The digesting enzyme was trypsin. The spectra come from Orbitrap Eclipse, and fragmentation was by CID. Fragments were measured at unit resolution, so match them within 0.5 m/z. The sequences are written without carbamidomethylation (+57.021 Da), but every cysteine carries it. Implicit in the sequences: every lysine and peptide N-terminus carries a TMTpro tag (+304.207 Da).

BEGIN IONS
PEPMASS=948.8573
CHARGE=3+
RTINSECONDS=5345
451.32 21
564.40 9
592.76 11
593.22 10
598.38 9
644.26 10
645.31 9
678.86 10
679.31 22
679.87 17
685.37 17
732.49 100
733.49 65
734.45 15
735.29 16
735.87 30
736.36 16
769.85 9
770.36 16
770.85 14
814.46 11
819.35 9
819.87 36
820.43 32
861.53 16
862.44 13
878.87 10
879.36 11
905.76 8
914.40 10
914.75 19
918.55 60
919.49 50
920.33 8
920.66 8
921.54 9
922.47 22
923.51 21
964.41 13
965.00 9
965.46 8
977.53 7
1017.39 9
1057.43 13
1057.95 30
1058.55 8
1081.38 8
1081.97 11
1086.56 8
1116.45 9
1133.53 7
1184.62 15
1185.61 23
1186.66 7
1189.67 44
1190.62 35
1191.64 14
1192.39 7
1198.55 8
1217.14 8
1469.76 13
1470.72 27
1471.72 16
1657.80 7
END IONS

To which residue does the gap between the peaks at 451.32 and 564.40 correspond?
The match is leucine or isoleucine (L/I): gap 113.08, residue mass 113.08.

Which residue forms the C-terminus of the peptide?
K, that is, lysine.

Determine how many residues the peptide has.
22 residues in total.

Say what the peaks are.
- 451.32: y1
- 564.40: y2
- 732.49: y4
- 735.29: b11 2+
- 861.53: y5
- 905.76: b15-H2O 2+
- 914.75: b15 2+
- 918.55: y6
- 922.47: b6
- 964.41: b16 2+
- 1184.62: b8
- 1189.67: y9
- 1190.62: y9 iso1
- 1469.76: b11

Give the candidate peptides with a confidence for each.
VQAGYVYVDGLSVGDVGEPALK
ID confidence: firm, 99%